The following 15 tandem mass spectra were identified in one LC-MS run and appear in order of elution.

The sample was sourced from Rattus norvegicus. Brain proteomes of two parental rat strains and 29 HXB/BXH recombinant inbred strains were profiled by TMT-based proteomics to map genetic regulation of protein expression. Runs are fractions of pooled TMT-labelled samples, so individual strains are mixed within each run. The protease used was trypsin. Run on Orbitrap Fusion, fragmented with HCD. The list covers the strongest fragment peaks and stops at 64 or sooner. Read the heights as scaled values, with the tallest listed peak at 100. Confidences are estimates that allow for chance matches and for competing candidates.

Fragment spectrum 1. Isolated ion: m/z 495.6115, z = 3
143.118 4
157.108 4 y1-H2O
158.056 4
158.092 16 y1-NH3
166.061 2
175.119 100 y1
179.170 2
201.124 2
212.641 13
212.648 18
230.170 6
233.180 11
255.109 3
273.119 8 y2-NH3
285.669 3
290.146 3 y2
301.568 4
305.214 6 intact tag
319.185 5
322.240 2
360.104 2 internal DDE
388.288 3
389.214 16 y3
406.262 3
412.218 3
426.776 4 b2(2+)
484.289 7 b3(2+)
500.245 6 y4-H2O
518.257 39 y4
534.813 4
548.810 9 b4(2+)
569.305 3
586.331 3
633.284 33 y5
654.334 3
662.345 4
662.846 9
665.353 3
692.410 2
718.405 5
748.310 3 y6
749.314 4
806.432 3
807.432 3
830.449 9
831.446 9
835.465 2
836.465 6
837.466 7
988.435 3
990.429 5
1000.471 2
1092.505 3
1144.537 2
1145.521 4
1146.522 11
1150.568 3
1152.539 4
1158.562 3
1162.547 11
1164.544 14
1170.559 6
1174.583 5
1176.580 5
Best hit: [+304.2071]-K[+304.2071]DDEVDR [almost certain, 99%]
Mods: a TMTpro tag on the N-terminus and a TMTpro tag on K1; Molecular formula: C50[13C]14H107N13[15N]4O22; Precursor mass error: -0.1 ppm; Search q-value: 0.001; Source protein: Inositol 1,4,5-trisphosphate-gated calcium channel ITPR1 (Itpr1, P29994)

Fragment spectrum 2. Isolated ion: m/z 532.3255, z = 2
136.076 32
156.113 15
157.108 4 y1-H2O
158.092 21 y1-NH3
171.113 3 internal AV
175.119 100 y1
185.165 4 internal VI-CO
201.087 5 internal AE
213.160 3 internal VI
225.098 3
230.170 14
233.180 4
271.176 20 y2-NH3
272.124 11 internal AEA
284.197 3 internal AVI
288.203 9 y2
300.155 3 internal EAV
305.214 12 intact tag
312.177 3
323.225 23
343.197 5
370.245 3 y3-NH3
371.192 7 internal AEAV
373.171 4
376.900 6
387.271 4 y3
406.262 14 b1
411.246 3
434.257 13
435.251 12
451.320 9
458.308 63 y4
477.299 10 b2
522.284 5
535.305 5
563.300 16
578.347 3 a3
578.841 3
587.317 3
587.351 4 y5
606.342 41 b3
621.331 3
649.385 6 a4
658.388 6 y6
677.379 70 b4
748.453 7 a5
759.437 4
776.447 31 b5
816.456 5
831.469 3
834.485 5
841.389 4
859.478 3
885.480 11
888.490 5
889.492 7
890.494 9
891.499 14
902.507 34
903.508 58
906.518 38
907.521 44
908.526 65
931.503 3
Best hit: [+304.2071]-TAEAVIR [almost certain, 99%]
Mods: a TMTpro tag on the N-terminus; Molecular formula: C40[13C]7H83N11[15N]2O14; Precursor mass error: +0.6 ppm; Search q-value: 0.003; Source protein: Centrosomal protein 170 (Cep170, A0A0G2K315)

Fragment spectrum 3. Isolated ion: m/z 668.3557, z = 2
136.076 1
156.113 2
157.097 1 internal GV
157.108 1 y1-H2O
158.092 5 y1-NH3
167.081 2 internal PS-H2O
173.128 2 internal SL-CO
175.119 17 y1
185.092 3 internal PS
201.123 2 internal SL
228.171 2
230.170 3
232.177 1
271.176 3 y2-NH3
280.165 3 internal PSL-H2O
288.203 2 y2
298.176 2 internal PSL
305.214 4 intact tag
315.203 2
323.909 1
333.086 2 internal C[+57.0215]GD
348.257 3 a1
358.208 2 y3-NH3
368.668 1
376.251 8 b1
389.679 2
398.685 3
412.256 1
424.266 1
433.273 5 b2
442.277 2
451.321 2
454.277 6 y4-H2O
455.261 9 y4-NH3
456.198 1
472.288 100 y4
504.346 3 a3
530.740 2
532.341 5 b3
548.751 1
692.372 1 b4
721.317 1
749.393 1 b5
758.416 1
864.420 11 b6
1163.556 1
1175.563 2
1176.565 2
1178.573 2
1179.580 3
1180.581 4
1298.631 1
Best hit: [+304.2071]-AGVC[+57.0215]GDPSLR [almost certain, 99%]
Mods: a TMTpro tag on the N-terminus and carbamidomethylation on C4; Molecular formula: C49[13C]7H95N15[15N]2O18S; Precursor mass error: +2.3 ppm; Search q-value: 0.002; Source protein: Spermatogenesis associated 2-like (Spata2L, A0ABK0M6R4)

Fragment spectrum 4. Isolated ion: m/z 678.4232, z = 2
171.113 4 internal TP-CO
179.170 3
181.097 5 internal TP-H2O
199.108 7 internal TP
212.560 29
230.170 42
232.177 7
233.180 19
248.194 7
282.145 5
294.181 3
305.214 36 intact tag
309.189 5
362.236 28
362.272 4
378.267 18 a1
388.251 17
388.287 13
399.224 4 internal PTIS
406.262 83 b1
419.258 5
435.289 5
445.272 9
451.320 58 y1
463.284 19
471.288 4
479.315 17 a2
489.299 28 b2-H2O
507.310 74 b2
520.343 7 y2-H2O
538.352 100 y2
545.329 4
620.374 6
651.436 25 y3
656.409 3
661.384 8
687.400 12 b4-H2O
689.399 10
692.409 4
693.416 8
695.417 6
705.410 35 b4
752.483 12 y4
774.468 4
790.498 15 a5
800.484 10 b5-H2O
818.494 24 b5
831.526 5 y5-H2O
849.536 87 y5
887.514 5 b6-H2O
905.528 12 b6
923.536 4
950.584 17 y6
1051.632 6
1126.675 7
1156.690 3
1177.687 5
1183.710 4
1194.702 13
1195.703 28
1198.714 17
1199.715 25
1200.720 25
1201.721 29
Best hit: [+304.2071]-TTPTISK[+304.2071] [almost certain, 99%]
Mods: a TMTpro tag on the N-terminus and a TMTpro tag on K7; Molecular formula: C48[13C]14H108N10[15N]4O18; Precursor mass error: +0.1 ppm; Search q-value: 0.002; Source protein: Microtubule-associated protein 4 (Map4, Q5M7W5)

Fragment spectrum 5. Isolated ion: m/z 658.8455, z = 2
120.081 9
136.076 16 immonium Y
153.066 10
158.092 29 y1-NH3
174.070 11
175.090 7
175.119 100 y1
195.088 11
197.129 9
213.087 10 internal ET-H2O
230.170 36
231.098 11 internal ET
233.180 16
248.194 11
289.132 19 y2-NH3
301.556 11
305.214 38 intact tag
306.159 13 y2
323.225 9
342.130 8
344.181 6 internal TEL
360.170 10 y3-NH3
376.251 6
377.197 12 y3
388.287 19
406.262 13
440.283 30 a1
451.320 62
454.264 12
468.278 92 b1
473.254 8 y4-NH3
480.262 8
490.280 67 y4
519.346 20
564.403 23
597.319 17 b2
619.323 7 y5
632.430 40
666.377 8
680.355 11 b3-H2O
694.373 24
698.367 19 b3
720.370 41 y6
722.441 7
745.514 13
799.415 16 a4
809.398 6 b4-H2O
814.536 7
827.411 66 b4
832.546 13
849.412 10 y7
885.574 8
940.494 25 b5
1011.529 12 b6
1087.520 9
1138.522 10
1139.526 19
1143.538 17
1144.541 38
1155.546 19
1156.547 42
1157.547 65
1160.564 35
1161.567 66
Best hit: [+304.2071]-YETELAMR [almost certain, 99%]
Mods: a TMTpro tag on the N-terminus; Molecular formula: C51[13C]7H94N12[15N]2O18S; Precursor mass error: -0.2 ppm; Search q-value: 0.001; Source protein: Keratin, type I cytoskeletal 18 (Krt18, Q5BJY9)

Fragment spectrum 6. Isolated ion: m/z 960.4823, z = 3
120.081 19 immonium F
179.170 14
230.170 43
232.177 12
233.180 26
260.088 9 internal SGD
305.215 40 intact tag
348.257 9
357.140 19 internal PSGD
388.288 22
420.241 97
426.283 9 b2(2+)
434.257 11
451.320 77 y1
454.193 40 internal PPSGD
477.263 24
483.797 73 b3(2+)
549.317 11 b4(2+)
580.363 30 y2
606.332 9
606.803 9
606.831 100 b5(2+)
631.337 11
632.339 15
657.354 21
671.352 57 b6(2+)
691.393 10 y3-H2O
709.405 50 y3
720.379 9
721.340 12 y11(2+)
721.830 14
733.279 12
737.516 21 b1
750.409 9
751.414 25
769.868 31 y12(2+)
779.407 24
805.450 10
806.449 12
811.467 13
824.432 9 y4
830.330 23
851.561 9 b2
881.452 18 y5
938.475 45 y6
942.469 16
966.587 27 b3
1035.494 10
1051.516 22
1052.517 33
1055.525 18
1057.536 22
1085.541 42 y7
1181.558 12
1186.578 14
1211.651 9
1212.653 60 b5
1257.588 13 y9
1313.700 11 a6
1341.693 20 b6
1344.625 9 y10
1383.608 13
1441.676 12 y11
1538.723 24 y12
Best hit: [+304.2071]-K[+304.2071]NDMDEPPSGDFGGDEEK[+304.2071] [almost certain, 99%]
Mods: a TMTpro tag on the N-terminus, a TMTpro tag on K1 and a TMTpro tag on K18; Molecular formula: C104[13C]21H194N24[15N]6O44S; Precursor mass error: +4.8 ppm; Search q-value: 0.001; Source protein: Chromodomain-helicase-DNA-binding protein 4 (Chd4, E9PU01)

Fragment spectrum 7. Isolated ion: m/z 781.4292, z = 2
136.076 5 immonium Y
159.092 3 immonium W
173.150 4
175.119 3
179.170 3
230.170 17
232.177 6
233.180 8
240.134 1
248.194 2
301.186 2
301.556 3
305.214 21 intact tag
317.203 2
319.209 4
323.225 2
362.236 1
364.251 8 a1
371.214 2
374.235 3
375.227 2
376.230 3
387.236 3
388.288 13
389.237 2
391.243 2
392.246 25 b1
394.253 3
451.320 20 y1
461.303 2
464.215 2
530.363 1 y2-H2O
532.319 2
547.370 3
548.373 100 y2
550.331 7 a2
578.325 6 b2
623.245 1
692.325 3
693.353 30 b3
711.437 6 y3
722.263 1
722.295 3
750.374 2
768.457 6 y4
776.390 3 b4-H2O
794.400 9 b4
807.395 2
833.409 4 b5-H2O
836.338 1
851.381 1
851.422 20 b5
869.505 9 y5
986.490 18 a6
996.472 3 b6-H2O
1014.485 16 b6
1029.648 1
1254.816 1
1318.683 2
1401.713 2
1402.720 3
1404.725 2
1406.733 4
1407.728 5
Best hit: [+304.2071]-SWDTGYPK[+304.2071] [almost certain, 99%]
Mods: a TMTpro tag on the N-terminus and a TMTpro tag on K8; Molecular formula: C60[13C]14H110N12[15N]4O20; Precursor mass error: +0.3 ppm; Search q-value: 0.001; Source protein: Noelin-2 (Olfm2, Q568Y7)

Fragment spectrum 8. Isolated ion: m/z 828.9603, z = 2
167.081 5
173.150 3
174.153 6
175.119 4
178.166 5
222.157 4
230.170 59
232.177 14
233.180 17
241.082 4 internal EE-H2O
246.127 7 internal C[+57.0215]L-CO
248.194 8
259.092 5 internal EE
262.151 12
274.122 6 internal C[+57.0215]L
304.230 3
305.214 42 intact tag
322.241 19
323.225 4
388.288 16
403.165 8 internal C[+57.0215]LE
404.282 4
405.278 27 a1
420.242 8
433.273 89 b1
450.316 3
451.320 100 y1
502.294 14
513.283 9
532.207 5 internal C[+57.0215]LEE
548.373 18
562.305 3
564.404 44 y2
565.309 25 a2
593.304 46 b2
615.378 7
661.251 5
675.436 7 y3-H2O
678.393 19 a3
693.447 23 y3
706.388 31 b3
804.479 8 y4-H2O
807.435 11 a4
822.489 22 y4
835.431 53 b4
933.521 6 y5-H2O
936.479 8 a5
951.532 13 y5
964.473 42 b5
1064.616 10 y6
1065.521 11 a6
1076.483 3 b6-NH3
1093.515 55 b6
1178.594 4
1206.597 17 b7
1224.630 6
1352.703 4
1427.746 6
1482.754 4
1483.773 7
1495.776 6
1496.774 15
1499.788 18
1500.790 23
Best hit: [+304.2071]-QC[+57.0215]LEEELK[+304.2071] [almost certain, 99%]
Mods: a TMTpro tag on the N-terminus, carbamidomethylation on C2 and a TMTpro tag on K8; Molecular formula: C59[13C]14H123N13[15N]4O23S; Precursor mass error: +0.7 ppm; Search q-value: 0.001; Source protein: Rho guanine nucleotide exchange factor 6 (Arhgef6, Q5XXR3)

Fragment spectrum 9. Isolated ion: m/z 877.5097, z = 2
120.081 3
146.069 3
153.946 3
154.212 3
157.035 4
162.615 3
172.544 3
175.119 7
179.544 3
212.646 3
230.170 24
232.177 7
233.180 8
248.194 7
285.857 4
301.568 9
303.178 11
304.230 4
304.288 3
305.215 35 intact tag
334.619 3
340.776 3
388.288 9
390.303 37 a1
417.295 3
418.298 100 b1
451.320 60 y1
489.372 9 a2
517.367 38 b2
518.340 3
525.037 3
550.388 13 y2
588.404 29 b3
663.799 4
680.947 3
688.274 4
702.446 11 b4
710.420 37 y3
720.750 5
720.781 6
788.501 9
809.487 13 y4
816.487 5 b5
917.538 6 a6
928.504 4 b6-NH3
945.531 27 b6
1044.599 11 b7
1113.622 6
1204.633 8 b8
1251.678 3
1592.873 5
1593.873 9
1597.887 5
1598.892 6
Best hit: [+304.2071]-LVANNEVC[+57.0215]VK[+304.2071] [almost certain, 99%]
Mods: a TMTpro tag on the N-terminus, carbamidomethylation on C8 and a TMTpro tag on K10; Molecular formula: C64[13C]14H134N16[15N]4O22S; Precursor mass error: -0.3 ppm; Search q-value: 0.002; Source protein: Kelch-like protein 11 (Klhl11, D3ZPJ1)

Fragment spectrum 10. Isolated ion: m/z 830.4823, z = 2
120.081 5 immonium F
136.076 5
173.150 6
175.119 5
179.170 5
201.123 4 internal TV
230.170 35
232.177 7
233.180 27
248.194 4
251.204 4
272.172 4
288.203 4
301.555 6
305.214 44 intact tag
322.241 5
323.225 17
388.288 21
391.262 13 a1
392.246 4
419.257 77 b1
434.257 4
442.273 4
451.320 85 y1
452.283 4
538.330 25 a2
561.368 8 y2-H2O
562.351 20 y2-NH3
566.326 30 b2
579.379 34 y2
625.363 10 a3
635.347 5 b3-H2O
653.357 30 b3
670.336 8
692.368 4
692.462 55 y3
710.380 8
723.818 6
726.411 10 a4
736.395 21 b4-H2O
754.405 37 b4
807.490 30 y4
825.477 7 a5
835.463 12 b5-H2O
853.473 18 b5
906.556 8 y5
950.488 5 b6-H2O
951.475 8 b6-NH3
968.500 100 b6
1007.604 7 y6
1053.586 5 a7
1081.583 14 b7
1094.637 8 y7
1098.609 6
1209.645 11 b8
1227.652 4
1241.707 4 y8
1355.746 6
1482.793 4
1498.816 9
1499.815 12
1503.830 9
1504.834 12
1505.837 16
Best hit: [+304.2071]-NFSTVDIQK[+304.2071] [almost certain, 99%]
Mods: a TMTpro tag on the N-terminus and a TMTpro tag on K9; Molecular formula: C62[13C]14H124N14[15N]4O22; Precursor mass error: +0.7 ppm; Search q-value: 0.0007; Source protein: DNA mismatch repair protein Msh2 (Msh2, P54275)

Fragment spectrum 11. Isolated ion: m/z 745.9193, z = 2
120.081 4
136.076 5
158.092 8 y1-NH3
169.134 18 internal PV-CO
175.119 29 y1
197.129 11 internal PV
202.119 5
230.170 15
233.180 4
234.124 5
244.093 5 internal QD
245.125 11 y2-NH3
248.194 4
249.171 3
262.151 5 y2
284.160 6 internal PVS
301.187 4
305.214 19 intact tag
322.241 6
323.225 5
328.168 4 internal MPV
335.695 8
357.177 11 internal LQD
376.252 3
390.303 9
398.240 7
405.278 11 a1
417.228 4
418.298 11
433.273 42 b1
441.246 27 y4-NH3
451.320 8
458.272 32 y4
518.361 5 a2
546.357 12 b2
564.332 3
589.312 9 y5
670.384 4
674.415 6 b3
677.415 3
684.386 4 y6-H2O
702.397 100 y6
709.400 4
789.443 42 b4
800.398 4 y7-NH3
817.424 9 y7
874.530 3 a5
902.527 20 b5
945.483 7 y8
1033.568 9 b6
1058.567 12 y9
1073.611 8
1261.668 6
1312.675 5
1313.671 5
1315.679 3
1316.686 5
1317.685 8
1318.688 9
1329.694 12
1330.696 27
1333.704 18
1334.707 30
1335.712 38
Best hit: [+304.2071]-QLQDLMPVSR [almost certain, 99%]
Mods: a TMTpro tag on the N-terminus; Molecular formula: C58[13C]7H112N16[15N]2O19S; Precursor mass error: -0.5 ppm; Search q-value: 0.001

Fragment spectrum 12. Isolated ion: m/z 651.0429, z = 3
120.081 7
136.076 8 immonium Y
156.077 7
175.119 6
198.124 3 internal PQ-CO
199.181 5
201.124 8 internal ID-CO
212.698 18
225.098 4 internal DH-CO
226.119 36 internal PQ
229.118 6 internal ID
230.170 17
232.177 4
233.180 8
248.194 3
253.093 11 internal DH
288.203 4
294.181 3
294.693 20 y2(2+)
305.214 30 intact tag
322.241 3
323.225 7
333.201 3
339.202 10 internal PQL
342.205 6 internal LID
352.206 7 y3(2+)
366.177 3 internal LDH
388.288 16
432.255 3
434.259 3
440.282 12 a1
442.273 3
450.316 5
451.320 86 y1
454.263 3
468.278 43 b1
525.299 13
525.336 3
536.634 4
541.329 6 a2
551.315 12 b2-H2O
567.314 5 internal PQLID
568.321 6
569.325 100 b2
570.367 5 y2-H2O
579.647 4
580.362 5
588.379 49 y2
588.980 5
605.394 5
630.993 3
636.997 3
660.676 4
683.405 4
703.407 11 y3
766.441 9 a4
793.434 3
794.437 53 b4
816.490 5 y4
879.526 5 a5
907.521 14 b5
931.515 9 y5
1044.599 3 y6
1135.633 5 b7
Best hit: [+304.2071]-YTPQLIDLDHK[+304.2071] [almost certain, 99%]
Mods: a TMTpro tag on the N-terminus and a TMTpro tag on K11; Molecular formula: C77[13C]14H145N17[15N]4O25; Precursor mass error: -0.1 ppm; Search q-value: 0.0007; Source protein: Intraflagellar transport protein 46 homolog (Ift46, Q6AXQ9)

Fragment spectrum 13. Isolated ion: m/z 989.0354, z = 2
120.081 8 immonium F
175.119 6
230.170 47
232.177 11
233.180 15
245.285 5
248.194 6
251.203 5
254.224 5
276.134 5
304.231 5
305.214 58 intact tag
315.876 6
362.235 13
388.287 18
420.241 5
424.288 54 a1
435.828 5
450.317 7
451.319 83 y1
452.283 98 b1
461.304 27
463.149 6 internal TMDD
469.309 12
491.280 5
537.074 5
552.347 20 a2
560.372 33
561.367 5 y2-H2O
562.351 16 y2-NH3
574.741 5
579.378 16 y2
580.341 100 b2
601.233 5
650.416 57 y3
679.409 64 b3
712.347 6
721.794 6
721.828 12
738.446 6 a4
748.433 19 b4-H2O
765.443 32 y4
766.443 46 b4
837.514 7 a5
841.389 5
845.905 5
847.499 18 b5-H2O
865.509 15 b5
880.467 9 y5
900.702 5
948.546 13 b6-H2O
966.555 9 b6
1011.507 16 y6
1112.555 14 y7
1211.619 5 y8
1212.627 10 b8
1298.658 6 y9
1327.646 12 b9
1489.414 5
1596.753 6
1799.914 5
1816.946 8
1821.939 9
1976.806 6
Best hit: [+304.2071]-FQVSVTMDDAQK[+304.2071] [almost certain, 99%]
Mods: a TMTpro tag on the N-terminus and a TMTpro tag on K12; Molecular formula: C74[13C]14H143N17[15N]4O27S; Precursor mass error: +1.4 ppm; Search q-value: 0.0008

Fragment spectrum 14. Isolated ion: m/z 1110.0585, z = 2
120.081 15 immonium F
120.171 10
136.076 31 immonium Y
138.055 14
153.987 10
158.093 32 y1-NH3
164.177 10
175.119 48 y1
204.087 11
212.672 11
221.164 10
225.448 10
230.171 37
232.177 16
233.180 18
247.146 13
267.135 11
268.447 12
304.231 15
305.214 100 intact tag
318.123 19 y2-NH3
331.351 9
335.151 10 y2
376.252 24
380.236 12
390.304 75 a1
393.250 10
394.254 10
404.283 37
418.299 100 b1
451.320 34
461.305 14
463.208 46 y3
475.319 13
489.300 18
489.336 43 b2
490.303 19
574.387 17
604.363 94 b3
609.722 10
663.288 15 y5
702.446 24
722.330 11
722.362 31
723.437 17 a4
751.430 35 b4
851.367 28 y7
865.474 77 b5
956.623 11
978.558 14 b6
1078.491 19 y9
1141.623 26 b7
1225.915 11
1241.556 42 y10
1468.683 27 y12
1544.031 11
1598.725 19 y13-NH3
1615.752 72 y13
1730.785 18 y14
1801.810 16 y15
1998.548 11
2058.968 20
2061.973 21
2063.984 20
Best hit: [+304.2071]-LADFNIYQVSTAEQC[+57.0215]R [almost certain, 99%]
Mods: a TMTpro tag on the N-terminus and carbamidomethylation on C15; Molecular formula: C90[13C]7H152N24[15N]2O31S; Precursor mass error: +0.5 ppm; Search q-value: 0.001; Source protein: Similar to CG31653-PA, isoform CRA_a (Bltp3b, A6IFS5)

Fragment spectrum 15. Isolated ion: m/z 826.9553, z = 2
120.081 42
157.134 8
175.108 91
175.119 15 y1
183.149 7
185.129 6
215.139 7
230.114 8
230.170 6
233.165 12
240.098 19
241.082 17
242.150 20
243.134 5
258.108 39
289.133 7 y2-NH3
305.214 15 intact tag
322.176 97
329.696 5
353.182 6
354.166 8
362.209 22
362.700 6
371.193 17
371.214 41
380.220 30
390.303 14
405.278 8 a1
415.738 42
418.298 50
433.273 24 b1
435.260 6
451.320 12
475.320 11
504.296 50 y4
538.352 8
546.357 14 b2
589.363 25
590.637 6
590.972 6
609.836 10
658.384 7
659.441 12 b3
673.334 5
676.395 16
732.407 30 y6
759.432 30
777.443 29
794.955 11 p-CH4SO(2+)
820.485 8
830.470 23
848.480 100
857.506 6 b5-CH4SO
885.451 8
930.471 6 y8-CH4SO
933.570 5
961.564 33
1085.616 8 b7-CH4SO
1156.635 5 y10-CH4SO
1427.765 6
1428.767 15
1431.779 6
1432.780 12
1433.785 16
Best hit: [+304.2071]-QLLM[+15.9949]DLDVVMR [highly likely, 90%]
Mods: a TMTpro tag on the N-terminus and oxidation on M4; Molecular formula: C65[13C]7H126N16[15N]2O21S2; Precursor mass error: -0.1 ppm; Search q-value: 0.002; Source protein: mitogen-activated protein kinase kinase (Map2k4, A0ABK0L269)